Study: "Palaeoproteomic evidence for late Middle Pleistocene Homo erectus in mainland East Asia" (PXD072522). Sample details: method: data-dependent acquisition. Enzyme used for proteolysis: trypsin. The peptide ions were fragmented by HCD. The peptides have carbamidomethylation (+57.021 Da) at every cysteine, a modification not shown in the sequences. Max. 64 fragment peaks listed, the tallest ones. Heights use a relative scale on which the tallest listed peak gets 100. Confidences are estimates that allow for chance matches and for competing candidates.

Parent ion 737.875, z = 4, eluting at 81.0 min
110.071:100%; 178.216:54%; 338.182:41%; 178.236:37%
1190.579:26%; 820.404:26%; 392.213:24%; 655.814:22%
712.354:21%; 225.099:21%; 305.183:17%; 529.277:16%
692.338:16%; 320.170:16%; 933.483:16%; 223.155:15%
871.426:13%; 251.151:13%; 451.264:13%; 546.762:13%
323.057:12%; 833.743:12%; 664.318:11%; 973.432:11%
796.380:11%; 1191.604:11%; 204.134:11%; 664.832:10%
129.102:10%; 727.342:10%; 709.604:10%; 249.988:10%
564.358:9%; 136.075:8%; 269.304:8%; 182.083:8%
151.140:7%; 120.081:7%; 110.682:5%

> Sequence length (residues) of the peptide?
Peptide length = 25 residues.

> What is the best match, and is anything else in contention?
LSHILEM(ox)DHFALVVHEQIQYHSTGK (prob. 0.98)

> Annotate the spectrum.
- immonium H, 110.071
- immonium F, 120.081
- y1-H2O, 129.102
- immonium Y, 136.075
- y2, 204.134
- int HI-CO, 223.155
- int SH, 225.099
- int HI, 251.151
- y3, 305.183
- b3-H2O, 320.170
- b3, 338.182
- y4, 392.213
- b4, 451.264
- y5, 529.277
- b9(2+), 546.762
- b5, 564.358
- b11(2+), 655.814
- y11(2+), 664.318
- y6, 692.338
- y24(4+), 709.604
- b12(2+), 712.354
- y7, 820.404
- y8, 933.483
- y10, 1190.579